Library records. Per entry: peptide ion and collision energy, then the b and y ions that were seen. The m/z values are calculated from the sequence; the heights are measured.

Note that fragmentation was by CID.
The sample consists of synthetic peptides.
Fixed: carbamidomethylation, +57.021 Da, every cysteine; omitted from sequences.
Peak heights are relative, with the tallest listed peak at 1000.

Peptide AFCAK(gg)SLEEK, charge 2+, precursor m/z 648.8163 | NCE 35
MZ=219.113 abundance=40 label=b2+
MZ=276.155 abundance=110 label=y2+
MZ=303.161 abundance=10 label=y5++
MZ=379.143 abundance=150 label=b3+
MZ=405.198 abundance=100 label=y3+
MZ=424.230 abundance=10 label=y6++
MZ=450.181 abundance=40 label=b4+
MZ=511.242 abundance=20 label=b8++
MZ=518.282 abundance=110 label=y4+
MZ=539.763 abundance=1000 label=y8++
MZ=605.314 abundance=540 label=y5+
MZ=613.298 abundance=180 label=y9++
MZ=692.318 abundance=240 label=b5+
MZ=779.350 abundance=60 label=b6+
MZ=847.452 abundance=320 label=y6+
MZ=892.435 abundance=130 label=b7+
MZ=918.489 abundance=410 label=y7+
MZ=1021.477 abundance=170 label=b8+
MZ=1078.520 abundance=240 label=y8+
MZ=1150.520 abundance=100 label=b9+

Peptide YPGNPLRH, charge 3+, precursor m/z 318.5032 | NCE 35
MZ=156.077 abundance=40 label=y1+
MZ=261.123 abundance=60 label=b2+
MZ=312.178 abundance=40 label=y2+
MZ=347.193 abundance=160 label=y6++
MZ=395.720 abundance=1000 label=y7++
MZ=399.716 abundance=60 label=b7++
MZ=432.188 abundance=10 label=b4+
MZ=522.315 abundance=20 label=y4+
MZ=529.241 abundance=10 label=b5+

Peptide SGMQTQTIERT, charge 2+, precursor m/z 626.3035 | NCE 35
MZ=276.167 abundance=270 label=y2+
MZ=404.160 abundance=20 label=b4+
MZ=405.209 abundance=430 label=y3+
MZ=424.727 abundance=20 label=y7++
MZ=488.757 abundance=60 label=y8++
MZ=505.208 abundance=240 label=b5+
MZ=518.293 abundance=280 label=y4+
MZ=554.277 abundance=130 label=y9++
MZ=566.774 abundance=1000 label=b10++
MZ=582.788 abundance=120 label=y10++
MZ=619.341 abundance=290 label=y5+
MZ=633.266 abundance=70 label=b6+
MZ=734.314 abundance=40 label=b7+
MZ=747.400 abundance=400 label=y6+
MZ=847.398 abundance=100 label=b8+
MZ=848.447 abundance=290 label=y7+
MZ=976.506 abundance=380 label=y8+
MZ=1132.542 abundance=10 label=b10+

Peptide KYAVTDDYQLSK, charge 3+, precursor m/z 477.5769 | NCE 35
MZ=147.113 abundance=173 label=y1+
MZ=182.105 abundance=20 label=b3++
MZ=231.639 abundance=82 label=b4++
MZ=234.145 abundance=479 label=y2+
MZ=238.147 abundance=82 label=y4++
MZ=282.163 abundance=163 label=b5++
MZ=292.166 abundance=61 label=b2+
MZ=319.679 abundance=265 label=y5++
MZ=339.676 abundance=194 label=b6++
MZ=347.229 abundance=469 label=y3+
MZ=363.203 abundance=184 label=b3+
MZ=377.193 abundance=428 label=y6++
MZ=397.190 abundance=357 label=b7++
MZ=434.706 abundance=816 label=y7++
MZ=462.271 abundance=1000 label=b4+
MZ=475.287 abundance=41 label=y4+
MZ=485.230 abundance=92 label=y8++
MZ=534.764 abundance=112 label=y9++
MZ=542.751 abundance=194 label=b9++
MZ=563.319 abundance=469 label=b5+
MZ=570.283 abundance=122 label=y10++
MZ=599.293 abundance=888 label=b10++
MZ=638.351 abundance=521 label=y5+
MZ=642.809 abundance=602 label=b11++
MZ=651.814 abundance=51 label=y11++
MZ=678.346 abundance=347 label=b6+
MZ=753.378 abundance=521 label=y6+
MZ=793.373 abundance=245 label=b7+
MZ=868.405 abundance=214 label=y7+
MZ=956.436 abundance=71 label=b8+
MZ=1084.495 abundance=31 label=b9+

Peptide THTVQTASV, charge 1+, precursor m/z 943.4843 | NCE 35
MZ=340.162 abundance=40 label=b3+
MZ=377.203 abundance=20 label=y4+
MZ=439.230 abundance=80 label=b4+
MZ=505.262 abundance=70 label=y5+
MZ=567.289 abundance=280 label=b5+
MZ=604.330 abundance=60 label=y6+
MZ=668.336 abundance=280 label=b6+
MZ=705.378 abundance=50 label=y7+
MZ=739.373 abundance=1000 label=b7+
MZ=826.405 abundance=720 label=b8+
MZ=842.437 abundance=20 label=y8+

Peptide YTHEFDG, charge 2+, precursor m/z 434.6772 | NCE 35
MZ=191.066 abundance=80 label=y2+
MZ=265.118 abundance=20 label=b2+
MZ=338.135 abundance=40 label=y3+
MZ=339.648 abundance=20 label=b5++
MZ=353.146 abundance=20 label=y6++
MZ=397.161 abundance=1000 label=b6++
MZ=402.177 abundance=40 label=b3+
MZ=531.220 abundance=30 label=b4+
MZ=604.236 abundance=30 label=y5+
MZ=678.288 abundance=140 label=b5+
MZ=705.284 abundance=30 label=y6+
MZ=793.315 abundance=60 label=b6+

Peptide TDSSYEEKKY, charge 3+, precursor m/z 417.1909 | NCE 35
MZ=217.082 abundance=120 label=b2+
MZ=284.160 abundance=20 label=y4++
MZ=391.146 abundance=20 label=b4+
MZ=430.213 abundance=20 label=y6++
MZ=473.729 abundance=40 label=y7++
MZ=517.245 abundance=1000 label=y8++
MZ=534.746 abundance=20 label=b9++
MZ=567.314 abundance=10 label=y4+
MZ=574.759 abundance=140 label=y9++

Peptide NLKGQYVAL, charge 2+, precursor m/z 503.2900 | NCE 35
MZ=203.139 abundance=260 label=y2+
MZ=228.134 abundance=60 label=b2+
MZ=302.207 abundance=30 label=y3+
MZ=352.690 abundance=10 label=b6++
MZ=356.229 abundance=50 label=b3+
MZ=402.224 abundance=320 label=b7++
MZ=437.743 abundance=1000 label=b8++
MZ=446.269 abundance=20 label=y8++
MZ=465.271 abundance=70 label=y4+
MZ=541.309 abundance=80 label=b5+
MZ=650.351 abundance=30 label=y6+
MZ=704.373 abundance=110 label=b6+
MZ=778.446 abundance=160 label=y7+
MZ=803.441 abundance=580 label=b7+
MZ=874.478 abundance=180 label=b8+

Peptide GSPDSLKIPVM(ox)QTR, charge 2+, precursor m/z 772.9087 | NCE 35
MZ=242.114 abundance=30 label=b3+
MZ=276.167 abundance=130 label=y2+
MZ=343.179 abundance=20 label=b7++
MZ=357.140 abundance=120 label=b4+
MZ=399.721 abundance=20 label=b8++
MZ=404.225 abundance=260 label=y3+
MZ=444.173 abundance=70 label=b5+
MZ=448.248 abundance=20 label=b9++
MZ=494.784 abundance=10 label=y8++
MZ=551.261 abundance=190 label=y4+
MZ=557.257 abundance=40 label=b6+
MZ=571.300 abundance=50 label=b11++
MZ=594.842 abundance=160 label=y10++
MZ=635.329 abundance=40 label=b12++
MZ=650.329 abundance=30 label=y5+
MZ=652.356 abundance=30 label=y11++
MZ=685.352 abundance=90 label=b7+
MZ=685.853 abundance=40 label=b13++
MZ=700.882 abundance=100 label=y12++
MZ=744.398 abundance=580 label=y13++
MZ=747.382 abundance=120 label=y6+
MZ=798.436 abundance=20 label=b8+
MZ=860.466 abundance=1000 label=y7+
MZ=895.488 abundance=70 label=b9+
MZ=988.561 abundance=30 label=y8+
MZ=994.557 abundance=30 label=b10+
MZ=1101.645 abundance=20 label=y9+
MZ=1141.592 abundance=140 label=b11+
MZ=1188.677 abundance=40 label=y10+
MZ=1269.651 abundance=140 label=b12+
MZ=1370.698 abundance=20 label=b13+

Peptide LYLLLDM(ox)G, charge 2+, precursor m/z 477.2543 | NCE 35
MZ=223.075 abundance=50 label=y2+
MZ=277.155 abundance=80 label=b2+
MZ=338.102 abundance=850 label=y3+
MZ=390.239 abundance=240 label=b3+
MZ=451.186 abundance=360 label=y4+
MZ=503.323 abundance=310 label=b4+
MZ=564.270 abundance=110 label=y5+
MZ=616.407 abundance=1000 label=b5+
MZ=677.354 abundance=110 label=y6+
MZ=731.434 abundance=110 label=b6+
MZ=878.469 abundance=40 label=b7+

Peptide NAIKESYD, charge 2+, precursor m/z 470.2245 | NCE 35
MZ=134.045 abundance=20 label=y1+
MZ=186.087 abundance=300 label=b2+
MZ=297.108 abundance=80 label=y2+
MZ=299.171 abundance=460 label=b3+
MZ=377.685 abundance=20 label=y6++
MZ=384.140 abundance=10 label=y3+
MZ=403.706 abundance=80 label=b7++
MZ=413.203 abundance=60 label=y7++
MZ=427.266 abundance=10 label=b4+
MZ=513.183 abundance=30 label=y4+
MZ=556.309 abundance=20 label=b5+
MZ=641.278 abundance=830 label=y5+
MZ=643.341 abundance=100 label=b6+
MZ=754.362 abundance=1000 label=y6+
MZ=806.404 abundance=240 label=b7+
MZ=825.399 abundance=30 label=y7+

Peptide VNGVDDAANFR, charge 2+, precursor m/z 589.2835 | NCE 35
MZ=214.119 abundance=99 label=b2+
MZ=271.140 abundance=127 label=b3+
MZ=322.187 abundance=99 label=y2+
MZ=370.208 abundance=99 label=b4+
MZ=436.230 abundance=169 label=y3+
MZ=454.217 abundance=14 label=y8++
MZ=482.728 abundance=28 label=y9++
MZ=485.235 abundance=70 label=b5+
MZ=507.267 abundance=225 label=y4+
MZ=539.749 abundance=183 label=y10++
MZ=578.305 abundance=141 label=y5+
MZ=600.262 abundance=28 label=b6+
MZ=671.299 abundance=42 label=b7+
MZ=693.331 abundance=211 label=y6+
MZ=742.337 abundance=28 label=b8+
MZ=808.358 abundance=1000 label=y7+
MZ=856.380 abundance=42 label=b9+
MZ=907.427 abundance=70 label=y8+
MZ=964.448 abundance=465 label=y9+
MZ=1003.448 abundance=14 label=b10+

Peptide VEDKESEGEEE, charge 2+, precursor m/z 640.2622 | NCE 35
MZ=229.118 abundance=190 label=b2+
MZ=277.103 abundance=190 label=y2+
MZ=344.145 abundance=80 label=b3+
MZ=463.167 abundance=350 label=y4+
MZ=468.693 abundance=50 label=y8++
MZ=472.240 abundance=50 label=b4+
MZ=502.214 abundance=250 label=b9++
MZ=526.207 abundance=220 label=y9++
MZ=566.736 abundance=860 label=b10++
MZ=590.728 abundance=390 label=y10++
MZ=592.210 abundance=890 label=y5+
MZ=601.283 abundance=220 label=b5+
MZ=679.242 abundance=230 label=y6+
MZ=688.315 abundance=80 label=b6+
MZ=808.284 abundance=90 label=y7+
MZ=817.357 abundance=590 label=b7+
MZ=874.379 abundance=60 label=b8+
MZ=936.379 abundance=230 label=y8+
MZ=1003.421 abundance=840 label=b9+
MZ=1051.406 abundance=1000 label=y9+
MZ=1132.464 abundance=520 label=b10+